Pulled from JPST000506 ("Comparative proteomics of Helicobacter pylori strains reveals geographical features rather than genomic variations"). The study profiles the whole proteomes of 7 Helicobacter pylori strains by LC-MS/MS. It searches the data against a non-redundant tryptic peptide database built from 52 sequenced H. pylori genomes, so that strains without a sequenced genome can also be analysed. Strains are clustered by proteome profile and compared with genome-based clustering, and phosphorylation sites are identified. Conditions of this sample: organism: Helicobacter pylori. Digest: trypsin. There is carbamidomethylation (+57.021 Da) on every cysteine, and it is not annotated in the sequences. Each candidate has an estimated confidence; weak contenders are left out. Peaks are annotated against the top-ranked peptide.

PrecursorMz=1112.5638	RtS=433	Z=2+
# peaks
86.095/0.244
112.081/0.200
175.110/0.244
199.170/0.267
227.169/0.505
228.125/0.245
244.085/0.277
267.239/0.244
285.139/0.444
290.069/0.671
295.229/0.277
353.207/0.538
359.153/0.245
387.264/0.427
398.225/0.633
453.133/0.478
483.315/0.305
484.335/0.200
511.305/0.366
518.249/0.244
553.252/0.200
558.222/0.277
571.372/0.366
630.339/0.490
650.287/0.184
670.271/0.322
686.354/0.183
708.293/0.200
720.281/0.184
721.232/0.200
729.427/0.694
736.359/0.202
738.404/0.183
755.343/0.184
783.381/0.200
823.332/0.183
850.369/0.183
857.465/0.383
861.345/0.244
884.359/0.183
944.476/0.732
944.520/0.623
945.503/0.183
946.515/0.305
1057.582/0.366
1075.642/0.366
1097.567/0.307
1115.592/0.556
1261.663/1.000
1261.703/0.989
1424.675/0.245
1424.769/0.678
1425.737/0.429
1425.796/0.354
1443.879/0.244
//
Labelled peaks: 175.110 y1 +R, 387.264 y3 +VL, 630.339 y5 +NE, 729.427 y6 +V, 857.465 y7 +Q, 944.520 y8 +S, 1057.582 y9 +I, 1261.703 y11 +FG, 1424.769 y12 +Y, 227.169 b2 +IL, 398.225 b4 +NG, 511.305 b5 +I, 1097.567 y10-NH3, 783.381 b7-NH3, 199.170 a2, 483.315 a5, 453.133 internal CEY, 86.095 imm. L/I
Top candidate: ILNGICEYFGISQVNEVLR (99%)
Mods: only the fixed ones
Share of listed intensity explained: 42%
Bond coverage: 12 of 18
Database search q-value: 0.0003
Protein match: Histidine--tRNA ligase (hisS, A0AB36S3Z5)
Protein positions: 165-183
Organism: Helicobacter pylori
Residues whose order the peaks leave open: N3-G4, C6-E7, F9-G10, N15-E16, V17-L18